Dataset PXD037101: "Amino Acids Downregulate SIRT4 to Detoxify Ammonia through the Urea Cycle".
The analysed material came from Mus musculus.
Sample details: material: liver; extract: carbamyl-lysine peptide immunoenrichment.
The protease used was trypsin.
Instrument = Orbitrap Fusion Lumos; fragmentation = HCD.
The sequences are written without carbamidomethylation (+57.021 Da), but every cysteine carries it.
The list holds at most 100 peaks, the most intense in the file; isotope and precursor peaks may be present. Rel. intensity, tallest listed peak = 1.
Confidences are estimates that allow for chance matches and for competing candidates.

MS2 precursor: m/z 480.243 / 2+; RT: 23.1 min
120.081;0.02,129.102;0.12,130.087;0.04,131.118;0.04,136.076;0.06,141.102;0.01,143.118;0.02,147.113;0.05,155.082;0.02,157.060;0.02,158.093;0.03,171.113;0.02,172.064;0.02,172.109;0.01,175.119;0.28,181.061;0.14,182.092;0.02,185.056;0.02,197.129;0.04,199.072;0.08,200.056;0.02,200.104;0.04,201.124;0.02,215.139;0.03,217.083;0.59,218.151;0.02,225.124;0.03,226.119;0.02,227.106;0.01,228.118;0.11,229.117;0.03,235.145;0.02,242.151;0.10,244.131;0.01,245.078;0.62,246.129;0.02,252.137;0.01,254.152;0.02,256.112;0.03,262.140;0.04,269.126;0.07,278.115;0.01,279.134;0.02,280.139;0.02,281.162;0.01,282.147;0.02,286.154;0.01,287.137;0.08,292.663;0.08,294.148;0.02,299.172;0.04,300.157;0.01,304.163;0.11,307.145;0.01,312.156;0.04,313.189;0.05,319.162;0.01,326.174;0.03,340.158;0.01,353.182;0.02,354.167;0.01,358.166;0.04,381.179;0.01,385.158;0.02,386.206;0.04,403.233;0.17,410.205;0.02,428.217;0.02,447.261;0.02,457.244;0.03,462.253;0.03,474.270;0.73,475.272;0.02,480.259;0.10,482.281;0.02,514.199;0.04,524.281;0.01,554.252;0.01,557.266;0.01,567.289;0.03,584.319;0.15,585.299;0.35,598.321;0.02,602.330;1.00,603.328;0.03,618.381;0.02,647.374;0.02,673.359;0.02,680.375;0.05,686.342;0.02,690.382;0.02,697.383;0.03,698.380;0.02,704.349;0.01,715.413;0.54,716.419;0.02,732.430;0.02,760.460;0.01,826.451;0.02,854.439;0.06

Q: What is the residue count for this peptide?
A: A total of 8 residues.

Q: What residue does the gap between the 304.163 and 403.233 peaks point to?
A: Subtraction gives 99.070, which matches the residue mass of valine (V) (99.068).

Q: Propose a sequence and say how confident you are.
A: DEIQAVER [very high]

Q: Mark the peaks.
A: int AV-CO 143.118 | y1-NH3 158.093 | int AV 171.113 | int QA-CO 172.109 | y1 175.119 | int QA 200.104 | a2 217.083 | int IQ 242.151 | b2 245.078 | int AVE-H2O 282.147 | y2-H2O 286.154 | y2-NH3 287.137 | y5-H2O^2 292.663 | int QAV 299.172 | int AVE 300.157 | y2 304.163 | int IQA 313.189 | b3-H2O 340.158 | b3 358.166 | y3-NH3 386.206 | y3 403.233 | int QAVE 428.217 | y4-NH3 457.244 | y4 474.270 | y4+i 475.272 | b5 557.266 | y5-H2O 584.319 | y5-NH3 585.299 | y5 602.330 | y5+i 603.328 | y6 715.413 | y6+i 716.419 | y7-H2O 826.451

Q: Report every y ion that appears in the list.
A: y1, y2, y3, y4, y5 and y6.

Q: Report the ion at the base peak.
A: The peak at m/z 602.330 belongs to y5, i.e. the last 5 residues (QAVER), charge 1+.